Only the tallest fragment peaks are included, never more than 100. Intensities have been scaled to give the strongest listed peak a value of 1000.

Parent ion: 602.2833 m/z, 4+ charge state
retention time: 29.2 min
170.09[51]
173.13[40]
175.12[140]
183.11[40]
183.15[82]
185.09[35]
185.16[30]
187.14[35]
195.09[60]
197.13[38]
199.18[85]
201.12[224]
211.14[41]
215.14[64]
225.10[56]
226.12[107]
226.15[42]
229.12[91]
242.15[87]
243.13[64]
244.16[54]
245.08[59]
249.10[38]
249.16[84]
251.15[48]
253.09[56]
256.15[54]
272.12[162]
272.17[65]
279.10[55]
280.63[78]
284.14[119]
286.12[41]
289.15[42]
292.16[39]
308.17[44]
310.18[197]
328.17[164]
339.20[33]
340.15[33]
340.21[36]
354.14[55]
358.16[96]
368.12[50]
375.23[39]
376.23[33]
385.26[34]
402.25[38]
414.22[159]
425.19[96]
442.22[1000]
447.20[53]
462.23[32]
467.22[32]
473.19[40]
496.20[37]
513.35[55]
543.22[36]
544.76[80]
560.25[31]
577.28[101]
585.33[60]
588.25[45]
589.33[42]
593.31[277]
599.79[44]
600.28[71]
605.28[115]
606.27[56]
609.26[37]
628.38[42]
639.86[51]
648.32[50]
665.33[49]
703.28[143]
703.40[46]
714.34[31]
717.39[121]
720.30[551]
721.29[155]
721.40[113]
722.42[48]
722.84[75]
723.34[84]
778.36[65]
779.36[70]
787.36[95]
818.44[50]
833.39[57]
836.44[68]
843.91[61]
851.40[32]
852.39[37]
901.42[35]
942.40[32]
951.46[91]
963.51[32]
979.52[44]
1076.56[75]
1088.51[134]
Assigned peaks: y2 +YK 310.18; y4 +PW 593.31; y5 +K 721.40; y6 +D 836.44; y7 +D 951.46; y8 +H 1088.51; y8²⁺ 544.76; y10²⁺ +LQ 665.33; y11²⁺ +D 722.84; y12²⁺ +E 787.36; y13²⁺ +L 843.91; y14²⁺ +D 901.42; b3 +RGN 328.17; b4 +N 442.22; b5 +Y 605.28; b6 +D 720.30; b7 +L 833.39; y2-H2O 292.16; y7-H2O²⁺ 467.22; y9-H2O²⁺ 599.79; y9-NH3²⁺ 600.28; y11-NH3²⁺ 714.34; y12-H2O²⁺ 778.36; b4-NH3 425.19; b5-NH3 588.25; b6-NH3 703.28; a4 414.22; a5 577.28; int. DL-CO 201.12; int. LE-CO 215.14; int. HD-CO 225.10; int. KP 226.15; int. DL 229.12; int. LQ 242.15; int. LE 243.13; int. ED 245.08; int. HD 253.09; int. PW-CO 256.15; int. YD 279.10; int. PW 284.14; int. DLE-H2O 340.15; int. DLE 358.16; int. HDD 368.12; int. PWY 447.20; int. DLED 473.19; y11²⁺ isotope 723.34
Interpretation: RGNNYDLEDLQHDDKPWYK [almost certain, 99%]
Modifications: none
Formula: C106H152N30O35
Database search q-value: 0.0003
Observed mass: 2405.104 Da

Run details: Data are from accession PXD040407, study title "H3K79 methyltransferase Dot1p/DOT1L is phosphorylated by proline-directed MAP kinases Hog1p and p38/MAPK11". This sample is of Saccharomyces cerevisiae origin. The study maps sites on the H3K79 methyltransferase Dot1p that are phosphorylated by the MAP kinase Hog1p, using in vitro kinase assays with dead-kinase controls (Hog1p-K52R, Hog1p-D144A) to rule out co-purified kinases. This entry holds one run: Dot1p purified from a yeast hog1 slt2 double-knockout strain. Recorded for this sample: material: purified Dot1p protein (gel band). The sample was digested using trypsin. The mass spectrometer used for acquisition was Q Exactive HF.